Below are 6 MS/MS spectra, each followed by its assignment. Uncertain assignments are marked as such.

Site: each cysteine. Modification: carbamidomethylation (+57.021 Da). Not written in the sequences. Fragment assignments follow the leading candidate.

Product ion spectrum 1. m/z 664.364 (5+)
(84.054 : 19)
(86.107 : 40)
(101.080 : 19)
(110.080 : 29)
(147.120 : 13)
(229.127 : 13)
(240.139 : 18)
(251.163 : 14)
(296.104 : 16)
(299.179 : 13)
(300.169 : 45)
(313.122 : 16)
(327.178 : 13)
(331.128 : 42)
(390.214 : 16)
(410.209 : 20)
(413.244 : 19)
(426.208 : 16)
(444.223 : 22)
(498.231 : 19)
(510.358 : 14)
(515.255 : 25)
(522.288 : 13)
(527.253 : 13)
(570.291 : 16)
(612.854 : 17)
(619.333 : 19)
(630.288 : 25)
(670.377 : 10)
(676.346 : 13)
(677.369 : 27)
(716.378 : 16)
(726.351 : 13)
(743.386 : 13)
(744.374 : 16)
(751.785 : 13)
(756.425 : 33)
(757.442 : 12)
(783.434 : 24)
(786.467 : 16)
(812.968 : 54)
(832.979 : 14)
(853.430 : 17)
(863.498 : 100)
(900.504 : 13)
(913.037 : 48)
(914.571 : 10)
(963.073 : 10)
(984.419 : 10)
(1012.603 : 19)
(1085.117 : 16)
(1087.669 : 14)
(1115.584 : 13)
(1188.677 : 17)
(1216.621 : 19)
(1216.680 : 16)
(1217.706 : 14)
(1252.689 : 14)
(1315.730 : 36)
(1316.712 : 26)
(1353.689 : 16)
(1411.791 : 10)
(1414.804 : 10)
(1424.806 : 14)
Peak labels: no assignments
Candidate sequences: unassigned

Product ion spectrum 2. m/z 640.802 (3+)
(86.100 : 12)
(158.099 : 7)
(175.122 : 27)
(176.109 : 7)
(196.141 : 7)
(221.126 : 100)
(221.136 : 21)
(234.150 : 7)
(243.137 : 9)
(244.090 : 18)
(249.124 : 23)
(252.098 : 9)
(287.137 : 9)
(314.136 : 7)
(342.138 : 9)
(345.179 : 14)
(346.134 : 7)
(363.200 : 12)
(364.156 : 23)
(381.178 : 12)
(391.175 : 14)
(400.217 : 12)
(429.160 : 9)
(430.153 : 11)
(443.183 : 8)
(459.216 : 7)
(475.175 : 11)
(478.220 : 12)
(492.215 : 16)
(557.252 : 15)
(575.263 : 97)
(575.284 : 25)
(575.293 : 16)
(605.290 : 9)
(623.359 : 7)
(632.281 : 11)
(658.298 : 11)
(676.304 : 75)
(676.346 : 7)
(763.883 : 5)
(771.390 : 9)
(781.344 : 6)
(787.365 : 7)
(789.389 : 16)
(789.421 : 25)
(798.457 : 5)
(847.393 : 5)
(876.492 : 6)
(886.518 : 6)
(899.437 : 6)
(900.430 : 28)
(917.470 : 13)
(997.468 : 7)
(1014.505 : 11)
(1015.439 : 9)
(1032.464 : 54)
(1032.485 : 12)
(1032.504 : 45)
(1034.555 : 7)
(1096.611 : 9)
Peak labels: no assignments
Candidate sequences: none found

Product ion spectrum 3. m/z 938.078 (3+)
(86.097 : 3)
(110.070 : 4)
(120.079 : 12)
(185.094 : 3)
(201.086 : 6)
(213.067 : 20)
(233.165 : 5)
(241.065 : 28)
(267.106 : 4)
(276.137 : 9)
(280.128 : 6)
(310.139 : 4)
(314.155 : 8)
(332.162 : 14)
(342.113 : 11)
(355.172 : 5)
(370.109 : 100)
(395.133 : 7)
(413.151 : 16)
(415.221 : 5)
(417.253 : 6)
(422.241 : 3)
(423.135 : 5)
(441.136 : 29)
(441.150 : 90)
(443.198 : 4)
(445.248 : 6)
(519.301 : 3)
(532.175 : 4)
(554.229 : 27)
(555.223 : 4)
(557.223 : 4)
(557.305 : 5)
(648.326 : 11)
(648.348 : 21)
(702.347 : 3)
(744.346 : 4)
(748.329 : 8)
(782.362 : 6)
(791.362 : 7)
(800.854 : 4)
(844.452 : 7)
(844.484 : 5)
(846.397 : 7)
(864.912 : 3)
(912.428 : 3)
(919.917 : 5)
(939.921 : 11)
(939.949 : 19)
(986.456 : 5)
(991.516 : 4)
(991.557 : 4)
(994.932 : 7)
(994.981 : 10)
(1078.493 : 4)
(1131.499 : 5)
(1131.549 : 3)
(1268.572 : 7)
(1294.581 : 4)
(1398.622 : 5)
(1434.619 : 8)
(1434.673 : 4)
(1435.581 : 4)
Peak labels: no assignments
Candidate sequences: unassigned

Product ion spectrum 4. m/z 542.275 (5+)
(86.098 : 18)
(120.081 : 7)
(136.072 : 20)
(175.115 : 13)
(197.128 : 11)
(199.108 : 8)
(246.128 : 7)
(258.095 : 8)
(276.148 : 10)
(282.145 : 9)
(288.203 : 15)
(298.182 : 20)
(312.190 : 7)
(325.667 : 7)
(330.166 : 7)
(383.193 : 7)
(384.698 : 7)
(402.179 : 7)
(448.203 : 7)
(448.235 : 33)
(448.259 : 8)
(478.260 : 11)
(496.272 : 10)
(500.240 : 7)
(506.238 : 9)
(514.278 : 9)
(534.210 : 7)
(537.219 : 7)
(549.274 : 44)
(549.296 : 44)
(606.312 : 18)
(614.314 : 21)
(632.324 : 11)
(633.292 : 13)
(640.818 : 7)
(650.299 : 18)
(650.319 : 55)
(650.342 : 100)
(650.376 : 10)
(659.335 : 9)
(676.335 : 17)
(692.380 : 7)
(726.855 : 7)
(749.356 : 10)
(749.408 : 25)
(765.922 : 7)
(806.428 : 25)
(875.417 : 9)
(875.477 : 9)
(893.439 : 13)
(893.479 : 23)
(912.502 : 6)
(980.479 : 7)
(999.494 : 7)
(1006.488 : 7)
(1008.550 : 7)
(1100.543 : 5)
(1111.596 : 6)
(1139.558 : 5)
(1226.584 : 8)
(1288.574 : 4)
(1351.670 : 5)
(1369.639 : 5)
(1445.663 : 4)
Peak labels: y4 = 549.274; y5 = 650.319; y5++ = 325.667; y6 = 749.408; y11++ = 632.324; b9 = 999.494; y5-NH3 = 633.292; y12-NH3++ = 659.335; imm L/I = 86.098
Candidate sequences:
#1 CAIQLTQSPSSLSASVGDRVTITCR, 0.40

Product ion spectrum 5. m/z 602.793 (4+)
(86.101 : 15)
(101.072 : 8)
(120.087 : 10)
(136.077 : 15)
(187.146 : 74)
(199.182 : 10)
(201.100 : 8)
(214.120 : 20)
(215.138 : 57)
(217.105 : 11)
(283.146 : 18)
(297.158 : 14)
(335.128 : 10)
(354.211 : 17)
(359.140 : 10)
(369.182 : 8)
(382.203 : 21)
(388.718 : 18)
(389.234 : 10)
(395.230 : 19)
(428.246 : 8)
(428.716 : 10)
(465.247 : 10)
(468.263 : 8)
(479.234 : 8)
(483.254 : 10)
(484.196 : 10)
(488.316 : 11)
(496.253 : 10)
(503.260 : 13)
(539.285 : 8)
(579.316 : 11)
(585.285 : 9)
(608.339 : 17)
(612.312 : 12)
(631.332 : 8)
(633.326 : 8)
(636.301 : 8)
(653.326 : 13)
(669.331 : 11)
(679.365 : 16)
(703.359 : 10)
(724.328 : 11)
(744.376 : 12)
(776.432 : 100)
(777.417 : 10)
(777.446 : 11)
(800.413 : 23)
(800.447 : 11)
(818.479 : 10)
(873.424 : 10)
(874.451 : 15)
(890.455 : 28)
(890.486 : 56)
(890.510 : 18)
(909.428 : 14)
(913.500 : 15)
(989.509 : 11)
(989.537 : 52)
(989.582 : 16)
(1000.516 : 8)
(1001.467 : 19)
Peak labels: no assignments
Candidate sequences: unidentified

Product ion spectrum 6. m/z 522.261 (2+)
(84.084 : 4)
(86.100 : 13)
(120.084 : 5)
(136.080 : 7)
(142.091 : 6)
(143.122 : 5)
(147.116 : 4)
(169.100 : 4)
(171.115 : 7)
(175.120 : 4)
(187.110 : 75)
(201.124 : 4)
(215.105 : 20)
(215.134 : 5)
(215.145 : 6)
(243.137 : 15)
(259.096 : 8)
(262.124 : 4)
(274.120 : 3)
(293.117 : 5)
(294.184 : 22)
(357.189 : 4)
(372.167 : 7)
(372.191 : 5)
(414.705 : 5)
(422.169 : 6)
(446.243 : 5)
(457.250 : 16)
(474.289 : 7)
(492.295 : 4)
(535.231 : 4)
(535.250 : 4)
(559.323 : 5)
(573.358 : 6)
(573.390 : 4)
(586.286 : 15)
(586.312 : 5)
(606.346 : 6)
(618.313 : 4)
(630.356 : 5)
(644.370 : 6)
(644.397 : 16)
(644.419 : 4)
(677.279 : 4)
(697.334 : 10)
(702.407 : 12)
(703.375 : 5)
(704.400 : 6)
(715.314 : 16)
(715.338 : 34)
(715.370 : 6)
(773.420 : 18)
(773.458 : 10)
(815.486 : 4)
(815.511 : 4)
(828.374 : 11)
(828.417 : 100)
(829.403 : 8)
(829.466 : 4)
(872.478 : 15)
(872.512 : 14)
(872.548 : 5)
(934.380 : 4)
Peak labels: no assignments
Candidate sequences: no reliable match

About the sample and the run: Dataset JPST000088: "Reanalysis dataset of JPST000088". Sample from Homo sapiens. Peptides were produced with trypsin as the protease. The instrument was TripleTOF 5600.